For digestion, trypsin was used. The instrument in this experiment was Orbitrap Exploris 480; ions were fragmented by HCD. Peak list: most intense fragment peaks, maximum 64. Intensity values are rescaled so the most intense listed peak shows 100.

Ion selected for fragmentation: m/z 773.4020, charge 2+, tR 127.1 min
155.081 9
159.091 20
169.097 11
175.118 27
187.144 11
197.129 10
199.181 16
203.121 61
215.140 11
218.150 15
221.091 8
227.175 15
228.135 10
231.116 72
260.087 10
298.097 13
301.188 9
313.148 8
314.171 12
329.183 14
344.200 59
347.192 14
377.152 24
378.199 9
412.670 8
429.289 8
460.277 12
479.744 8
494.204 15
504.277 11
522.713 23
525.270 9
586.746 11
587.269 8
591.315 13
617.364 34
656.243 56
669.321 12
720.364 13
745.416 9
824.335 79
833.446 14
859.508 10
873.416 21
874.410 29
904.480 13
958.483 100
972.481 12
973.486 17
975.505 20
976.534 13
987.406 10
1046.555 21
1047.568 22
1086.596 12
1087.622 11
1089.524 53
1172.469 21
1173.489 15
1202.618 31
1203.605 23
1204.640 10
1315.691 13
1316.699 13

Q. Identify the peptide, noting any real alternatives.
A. MVLIMPEDLSLER - secure, 99%

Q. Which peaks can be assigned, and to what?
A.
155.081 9 ?
159.091 20 ?
169.097 11 ?
175.118 27 y1
187.144 11 ?
197.129 10 ?
199.181 16 ?
203.121 61 a2
215.140 11 ?
218.150 15 ?
221.091 8 ?
227.175 15 ?
228.135 10 ?
231.116 72 b2
260.087 10 ?
298.097 13 ?
301.188 9 ?
313.148 8 ?
314.171 12 ?
329.183 14 ?
344.200 59 b3
347.192 14 ?
377.152 24 ?
378.199 9 ?
412.670 8 ?
429.289 8 ?
460.277 12 ?
479.744 8 y8^2+
494.204 15 ?
504.277 11 y4
522.713 23 ?
525.270 9 ?
586.746 11 ?
587.269 8 ?
591.315 13 ?
617.364 34 y5
656.243 56 ?
669.321 12 ?
720.364 13 ?
745.416 9 ?
824.335 79 ?
833.446 14 ?
859.508 10 ?
873.416 21 ?
874.410 29 ?
904.480 13 ?
958.483 100 y8
972.481 12 ?
973.486 17 ?
975.505 20 ?
976.534 13 ?
987.406 10 ?
1046.555 21 ?
1047.568 22 ?
1086.596 12 ?
1087.622 11 ?
1089.524 53 y9
1172.469 21 ?
1173.489 15 ?
1202.618 31 y10
1203.605 23 ?
1204.640 10 ?
1315.691 13 y11
1316.699 13 y11 isotope
Apparently also in the isolation window: HC(+57.02)TAADPAYGAGVAAAIEMIEAK (3+), giving y2 218.150, b2 298.097, y3 347.192, y4 460.277, y5 591.315, b6 656.243, y6 720.364, b8 824.335, y7 833.446, y8 904.480, y10 1046.555